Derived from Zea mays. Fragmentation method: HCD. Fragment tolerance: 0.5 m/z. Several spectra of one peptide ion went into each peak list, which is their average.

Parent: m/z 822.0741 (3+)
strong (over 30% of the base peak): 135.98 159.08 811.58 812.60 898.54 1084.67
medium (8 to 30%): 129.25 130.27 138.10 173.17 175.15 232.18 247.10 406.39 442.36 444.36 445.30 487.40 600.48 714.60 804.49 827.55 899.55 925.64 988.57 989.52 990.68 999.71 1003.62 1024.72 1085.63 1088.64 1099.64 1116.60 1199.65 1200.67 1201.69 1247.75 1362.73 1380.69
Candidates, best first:
1. AM[Oxidation]YNLGHAELTYWSPNINVVR (99%)
PTMs: oxidation on M2; Calculated monoisotopic mass: 2463.2005 Da; Order not shown by the fragments: A1-E9, N18-V20
Matched peaks: 175.15: y1, 487.40: y4, 600.48: y5, 714.60: y6, 811.58: y7, 406.39: y7²⁺, 898.54: y8, 1084.67: y9, 1247.75: y10, 1003.62: b9, 1116.60: b10, 1380.69: b12, 827.55: b14²⁺, 989.52: b17²⁺, 1199.65: b11-H2O, 1362.73: b12-H2O, 135.98: imm Y, 159.08: imm W, 812.60: y7 isotope, 899.55: y8 isotope, 1085.63: y9 isotope, 1200.67: b11-H2O isotope